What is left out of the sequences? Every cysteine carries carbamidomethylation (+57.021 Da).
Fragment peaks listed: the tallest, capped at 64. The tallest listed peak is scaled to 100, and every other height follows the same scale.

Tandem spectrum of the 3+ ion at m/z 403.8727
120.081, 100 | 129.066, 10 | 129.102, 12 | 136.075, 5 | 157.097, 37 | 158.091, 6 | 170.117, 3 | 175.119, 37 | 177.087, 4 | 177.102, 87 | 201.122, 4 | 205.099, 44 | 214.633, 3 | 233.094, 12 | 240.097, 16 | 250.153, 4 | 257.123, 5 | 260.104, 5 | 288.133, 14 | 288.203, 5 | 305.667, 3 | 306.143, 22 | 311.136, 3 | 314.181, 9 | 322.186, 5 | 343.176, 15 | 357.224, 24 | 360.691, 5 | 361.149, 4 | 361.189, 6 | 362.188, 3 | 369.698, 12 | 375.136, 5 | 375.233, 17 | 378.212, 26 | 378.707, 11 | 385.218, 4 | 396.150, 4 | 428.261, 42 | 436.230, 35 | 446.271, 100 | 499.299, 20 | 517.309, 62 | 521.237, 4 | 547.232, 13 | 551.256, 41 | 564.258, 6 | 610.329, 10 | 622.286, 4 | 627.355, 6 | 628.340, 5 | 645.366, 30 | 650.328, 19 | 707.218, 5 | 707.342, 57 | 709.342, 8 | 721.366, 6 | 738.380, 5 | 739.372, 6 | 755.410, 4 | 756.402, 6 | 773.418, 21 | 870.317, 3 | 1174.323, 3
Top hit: GFTMQQAASLR
Probability correct: 0.99
Monoisotopic mass: 1208.5972 Da; Share of listed intensity explained: 67%; Bond coverage: 9 of 10; Order taken from the database: G1-F2
Matched peaks:
immonium F 120.08
y1-17 158.09
y1 175.12
a2 177.10
int(SL) 201.12
b2 205.10
y4-18^2 214.63
int(TM) 233.09
y5-18^2 250.15
int(QQ) 257.12
int(MQ) 260.10
b3-18 288.13
y2 288.20
b3 306.14
y6-18^2 314.18
y3-18 357.22
y3 375.23
y7-18^2 378.21
y7-17^2 378.71
y4-18 428.26
y4 446.27
y5-18 499.30
y5 517.31
b5-18 547.23
y6-18 627.36
y6-17 628.34
y6 645.37
y7-18 755.41
y7-17 756.40
y7 773.42

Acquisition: Sample species: Homo sapiens. The peptides result from digestion with trypsin. Ion dissociation was performed by HCD.